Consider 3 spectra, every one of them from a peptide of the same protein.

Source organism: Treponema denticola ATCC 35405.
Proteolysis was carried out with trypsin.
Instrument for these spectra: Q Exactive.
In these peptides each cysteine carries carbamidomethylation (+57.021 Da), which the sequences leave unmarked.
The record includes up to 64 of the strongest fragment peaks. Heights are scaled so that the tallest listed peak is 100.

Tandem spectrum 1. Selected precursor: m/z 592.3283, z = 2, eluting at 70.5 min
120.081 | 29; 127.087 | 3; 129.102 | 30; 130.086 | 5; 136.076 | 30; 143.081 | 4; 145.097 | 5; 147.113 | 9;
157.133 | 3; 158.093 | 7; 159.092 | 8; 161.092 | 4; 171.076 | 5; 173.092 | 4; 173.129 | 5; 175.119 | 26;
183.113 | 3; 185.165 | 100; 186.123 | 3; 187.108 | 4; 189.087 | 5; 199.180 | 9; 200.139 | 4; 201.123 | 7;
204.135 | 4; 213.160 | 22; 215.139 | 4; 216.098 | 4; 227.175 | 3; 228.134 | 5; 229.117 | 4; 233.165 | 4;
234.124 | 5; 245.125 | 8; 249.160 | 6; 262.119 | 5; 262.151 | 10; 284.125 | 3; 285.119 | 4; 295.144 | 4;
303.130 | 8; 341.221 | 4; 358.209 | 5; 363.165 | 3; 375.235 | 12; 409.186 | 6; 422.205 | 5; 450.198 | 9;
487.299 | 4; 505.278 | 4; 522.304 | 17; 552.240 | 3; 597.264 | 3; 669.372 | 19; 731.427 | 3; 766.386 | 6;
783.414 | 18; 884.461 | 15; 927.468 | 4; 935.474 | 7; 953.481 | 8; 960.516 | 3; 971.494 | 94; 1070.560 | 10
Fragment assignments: y1 +R at 175.119, y2 +S at 262.151, y3 +L at 375.235, y4 +F at 522.304, y5 +F at 669.372, y6 +N at 783.414, y7 +T at 884.461, y8 +S at 971.494, y9 +V at 1070.560, b2 +LV at 213.160, y1-NH3 at 158.093, y2-NH3 at 245.125, y3-NH3 at 358.209, y4-NH3 at 505.278, y6-NH3 at 766.386, y8-H2O at 953.481, a2 at 185.165, int ST-CO at 161.092, int ST-H2O at 171.076, int LS-CO at 173.129, int LS-H2O at 183.113, int VS at 187.108, int ST at 189.087, int LS at 201.123, int TN at 216.098, int NF-CO at 234.124, int NF at 262.119, int STN-H2O at 285.119, int FF at 295.144, int STN at 303.130, int TNF at 363.165, int NFF at 409.186, int STNF at 450.198, imm F at 120.081
Peptide call: LVSTNFFLSR
Probability correct: 99%

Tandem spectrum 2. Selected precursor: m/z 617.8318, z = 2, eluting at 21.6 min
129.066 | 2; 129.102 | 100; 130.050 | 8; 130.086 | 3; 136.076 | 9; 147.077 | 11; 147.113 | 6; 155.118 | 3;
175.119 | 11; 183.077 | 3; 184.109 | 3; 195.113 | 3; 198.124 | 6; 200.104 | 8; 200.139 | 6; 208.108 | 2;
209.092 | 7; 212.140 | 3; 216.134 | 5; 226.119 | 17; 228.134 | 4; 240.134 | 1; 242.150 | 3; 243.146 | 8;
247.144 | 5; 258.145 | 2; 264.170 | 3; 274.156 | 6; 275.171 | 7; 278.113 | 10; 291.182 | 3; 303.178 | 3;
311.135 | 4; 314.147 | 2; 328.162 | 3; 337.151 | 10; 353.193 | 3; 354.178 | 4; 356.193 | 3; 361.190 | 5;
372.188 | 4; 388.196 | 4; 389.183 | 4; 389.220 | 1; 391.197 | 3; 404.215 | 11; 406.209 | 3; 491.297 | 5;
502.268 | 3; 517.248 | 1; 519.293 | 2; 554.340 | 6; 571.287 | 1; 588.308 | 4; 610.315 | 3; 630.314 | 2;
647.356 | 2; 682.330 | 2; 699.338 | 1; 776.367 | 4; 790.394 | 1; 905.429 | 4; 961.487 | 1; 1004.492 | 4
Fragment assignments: y1 +Q at 147.077, y2 +K at 275.171, y5 +AQN at 588.308, b3 +KYN at 406.209, b4 +I at 519.293, b5 +Q at 647.356, y1-H2O at 129.066, y1-NH3 at 130.050, y2-NH3 at 258.145, y3-NH3 at 372.188, y5-NH3 at 571.287, y6-NH3 at 699.338, b2-H2O at 274.156, b3-H2O at 388.196, b3-NH3 at 389.183, b4-NH3 at 502.268, a2 at 264.170, a4 at 491.297, int AQN at 314.147, int QAQ at 328.162, int NIQ at 356.193, int YNI at 391.197, imm Y at 136.076
Peptide call: KYNIQAQNKQ
Probability correct: 99%

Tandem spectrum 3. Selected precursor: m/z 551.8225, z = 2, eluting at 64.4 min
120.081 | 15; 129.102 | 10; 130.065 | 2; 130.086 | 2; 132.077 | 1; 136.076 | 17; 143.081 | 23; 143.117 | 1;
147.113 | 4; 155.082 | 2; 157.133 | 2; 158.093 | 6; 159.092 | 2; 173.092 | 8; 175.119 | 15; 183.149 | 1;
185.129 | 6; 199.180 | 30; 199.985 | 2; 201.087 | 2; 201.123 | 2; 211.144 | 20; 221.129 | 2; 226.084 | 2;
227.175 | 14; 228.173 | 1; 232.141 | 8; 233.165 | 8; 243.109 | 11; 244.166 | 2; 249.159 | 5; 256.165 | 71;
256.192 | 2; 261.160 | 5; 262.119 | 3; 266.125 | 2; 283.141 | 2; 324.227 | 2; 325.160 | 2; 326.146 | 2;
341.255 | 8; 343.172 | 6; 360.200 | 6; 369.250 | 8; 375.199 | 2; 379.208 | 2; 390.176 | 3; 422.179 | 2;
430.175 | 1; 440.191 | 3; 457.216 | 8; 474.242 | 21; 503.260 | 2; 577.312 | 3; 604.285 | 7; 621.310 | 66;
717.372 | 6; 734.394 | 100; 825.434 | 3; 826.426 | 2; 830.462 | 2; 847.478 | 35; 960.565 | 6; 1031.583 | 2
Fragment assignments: y1 +R at 175.119, y2 +G at 232.141, y3 +Q at 360.200, y4 +N at 474.242, y5 +F at 621.310, y6 +I at 734.394, y7 +I at 847.478, y8 +L at 960.565, b2 +AA at 143.081, b3 +L at 256.165, b4 +I at 369.250, y1-NH3 at 158.093, y3-NH3 at 343.172, y4-NH3 at 457.216, y5-NH3 at 604.285, y6-NH3 at 717.372, a3 at 228.173, a4 at 341.255, int AL-CO at 157.133, int AL at 185.129, int LI-CO at 199.180, int LI at 227.175, int IF-CO at 233.165, int NQ at 243.109, int IF at 261.160, int FN at 262.119, int FNQ at 390.176, int IFNQ at 503.260, imm F at 120.081
Peptide call: AALIIFNQGR
Probability correct: 99%

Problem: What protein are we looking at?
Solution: Adenylate cyclase, putative (TDE_1986, Q73L79).

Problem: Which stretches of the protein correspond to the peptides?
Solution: LVSTNFFLSR (125-134), AALIIFNQGR (481-490), KYNIQAQNKQ (627-636).

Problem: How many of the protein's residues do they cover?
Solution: 30 of the 636 residues, or 5%.